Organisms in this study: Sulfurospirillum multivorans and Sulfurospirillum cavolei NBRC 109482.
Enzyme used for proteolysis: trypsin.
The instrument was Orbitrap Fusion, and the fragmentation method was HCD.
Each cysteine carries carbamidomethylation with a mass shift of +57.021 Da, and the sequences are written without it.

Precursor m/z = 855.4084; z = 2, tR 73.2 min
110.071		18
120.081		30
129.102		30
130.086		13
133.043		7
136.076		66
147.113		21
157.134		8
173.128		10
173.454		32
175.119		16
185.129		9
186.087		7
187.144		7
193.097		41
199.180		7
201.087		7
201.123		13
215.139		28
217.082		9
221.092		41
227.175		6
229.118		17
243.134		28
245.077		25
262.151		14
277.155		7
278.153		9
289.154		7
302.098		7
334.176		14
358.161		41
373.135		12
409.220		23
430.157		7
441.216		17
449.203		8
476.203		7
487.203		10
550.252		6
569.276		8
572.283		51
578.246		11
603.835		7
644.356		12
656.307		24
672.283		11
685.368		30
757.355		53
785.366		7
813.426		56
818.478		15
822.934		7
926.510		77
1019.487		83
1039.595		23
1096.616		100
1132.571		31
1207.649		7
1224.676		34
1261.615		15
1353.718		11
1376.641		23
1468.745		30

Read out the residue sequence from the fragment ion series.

The precursor at m/z 855.4084, charge 2+, has a neutral mass of 1708.802 Da.

y series from the C-terminal end, starting value H2O + H+ (19.018):
y1 147.113: +128.095 = K
y2 278.153: +131.040 = M
y3 441.216: +163.063 = Y
y4 569.276: +128.060 = Q
y5 656.307: +87.031 = S
y6 757.355: +101.048 = T
y8 1019.487: +262.132 = a gap that may be V + Y (this step gives no order)
y9 1132.571: +113.084 = L/I
y10 1261.615: +129.044 = E
y11 1376.641: +115.026 = D
Difference between MH+ and the last y ion: 333.17 = an open gap

The b ladder begins at 1.007 (a proton) and is read from the N-terminus:
b2 221.092: +220.085 = a gap that may be G + Y (this step gives no order)
b3 334.176: +113.084 = L/I
b4 449.203: +115.027 = D
b5 578.246: +129.043 = E

The steps fix (220.085 Da)LDEL(262.132 Da)TSQYMK, where a mass stands for residues that they leave open. Each L may be isoleucine.

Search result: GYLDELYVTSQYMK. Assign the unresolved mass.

GY weighs 220.085, for the gap of 220.085.
YV weighs 262.132, for the gap of 262.132.
Calculated mass 1708.802 Da; observed 1708.802 Da.

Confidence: secure
Fragment matches:
y1-18	129.10
y1-17	130.09
imm. Y	136.08
y1	147.11
a2	193.10
b2	221.09
y2	278.15
b3	334.18
y3	441.22
b4	449.20
a5	550.25
y4	569.28
b5	578.25
y5	656.31
y6	757.36
y8	1019.49
y9	1132.57
y10	1261.62
y11	1376.64
Probably mixed in: IEDEQGLLQIYFSR [z=2] - y1 175.12, b2 243.13, y2 262.15, b3 358.16, y3 409.22, b4 487.20, y4 572.28, b6 672.28, y5 685.37, b7 785.37, y6 813.43, y7 926.51, y8 1039.60, y9 1096.62, y10 1224.68, y11 1353.72, y12 1468.75